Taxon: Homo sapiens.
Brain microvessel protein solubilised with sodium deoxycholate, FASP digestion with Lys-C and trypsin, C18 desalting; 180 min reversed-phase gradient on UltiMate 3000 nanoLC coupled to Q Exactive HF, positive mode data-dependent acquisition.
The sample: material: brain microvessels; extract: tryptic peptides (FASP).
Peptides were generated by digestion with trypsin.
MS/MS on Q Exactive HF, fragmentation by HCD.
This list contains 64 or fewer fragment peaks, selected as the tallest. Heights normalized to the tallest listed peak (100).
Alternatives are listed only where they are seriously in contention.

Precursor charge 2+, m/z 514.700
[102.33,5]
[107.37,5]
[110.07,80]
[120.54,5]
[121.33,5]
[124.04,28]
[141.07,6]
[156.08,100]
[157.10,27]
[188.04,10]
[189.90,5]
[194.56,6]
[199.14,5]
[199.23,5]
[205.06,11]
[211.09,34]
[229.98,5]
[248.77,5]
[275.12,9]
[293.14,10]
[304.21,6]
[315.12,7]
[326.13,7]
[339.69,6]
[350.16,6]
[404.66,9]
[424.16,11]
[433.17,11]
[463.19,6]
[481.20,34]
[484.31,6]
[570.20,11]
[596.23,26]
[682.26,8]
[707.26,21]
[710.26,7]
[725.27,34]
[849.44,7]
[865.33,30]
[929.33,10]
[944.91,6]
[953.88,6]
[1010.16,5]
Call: VGM[Oxidation]EDMGHH - 99%
Modifications: oxidation on M3 | Molecular formula: C40H61N13O15S2 | Calculated mass: 1027.3852 Da | Matched intensity: 64% | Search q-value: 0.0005 | Observed mass: 1027.385 Da | Residues whose order the peaks leave open: none
Annotation: 156.08 = y1 | 293.14 = y2 | 350.16 = y3 | 481.20 = y4 | 596.23 = y5 | 725.27 = y6 | 929.33 = y8 | 157.10 = b2 | 275.12 = y2-H2O | 463.19 = y4-H2O | 707.26 = y6-H2O | 865.33 = y8-CH4SO | 205.06 = GM[Oxidation] internal | 326.13 = MGH internal | 110.07 = immonium H